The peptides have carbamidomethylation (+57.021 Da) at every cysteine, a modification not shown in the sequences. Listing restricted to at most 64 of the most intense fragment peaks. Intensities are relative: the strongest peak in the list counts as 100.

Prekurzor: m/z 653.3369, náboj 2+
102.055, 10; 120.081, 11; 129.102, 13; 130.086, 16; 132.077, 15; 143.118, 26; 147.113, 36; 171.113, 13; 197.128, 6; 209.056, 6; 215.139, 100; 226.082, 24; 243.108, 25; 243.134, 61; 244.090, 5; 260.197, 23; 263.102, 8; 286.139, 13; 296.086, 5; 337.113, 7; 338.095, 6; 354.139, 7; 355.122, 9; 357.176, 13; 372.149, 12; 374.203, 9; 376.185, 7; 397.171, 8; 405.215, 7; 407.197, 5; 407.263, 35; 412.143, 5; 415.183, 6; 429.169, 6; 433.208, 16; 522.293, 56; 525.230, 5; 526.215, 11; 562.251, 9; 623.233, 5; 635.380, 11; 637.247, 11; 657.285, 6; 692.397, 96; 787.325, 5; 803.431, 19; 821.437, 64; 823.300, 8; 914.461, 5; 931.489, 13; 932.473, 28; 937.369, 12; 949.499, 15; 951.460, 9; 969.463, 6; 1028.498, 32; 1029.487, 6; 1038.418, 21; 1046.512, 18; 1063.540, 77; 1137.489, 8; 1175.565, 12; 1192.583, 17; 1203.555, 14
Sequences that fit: {"LENQEGIDFIK": "confident, 99%"}
Monoisotopic mass: 1304.6612 Da | Mass error: -1.5 ppm | Explained intensity: 75% | Cleavages seen: 10 of 10 | Measured neutral mass: 1304.659 Da | Residues whose order the peaks leave open: none
Peaks accounted for: 102.055 = immonium E | 120.081 = immonium F | 129.102 = y1-H2O | 130.086 = y1-NH3 | 143.118 = internal-GI-CO | 147.113 = y1 | 171.113 = internal-GI | 215.139 = a2 | 243.108 = internal-NQ | 243.134 = b2 | 260.197 = y2 | 263.102 = internal-DF | 286.139 = internal-GID | 354.139 = internal-ENQ-H2O | 357.176 = b3 | 372.149 = internal-ENQ | 376.185 = internal-IDF | 407.263 = y3 | 415.183 = internal-EGID | 429.169 = internal-NQEG | 433.208 = internal-GIDF | 522.293 = y4 | 635.380 = y5 | 692.397 = y6 | 803.431 = y7-H2O | 821.437 = y7 | 931.489 = y8-H2O | 932.473 = y8-NH3 | 949.499 = y8 | 1046.512 = y9-NH3 | 1063.540 = y9 | 1175.565 = y10-NH3 | 1192.583 = y10

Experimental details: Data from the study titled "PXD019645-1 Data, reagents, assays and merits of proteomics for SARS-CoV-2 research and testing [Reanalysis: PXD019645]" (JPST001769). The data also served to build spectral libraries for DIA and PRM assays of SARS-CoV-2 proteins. The proteins underwent trypsin digestion. Spectra were acquired on Orbitrap Fusion Lumos.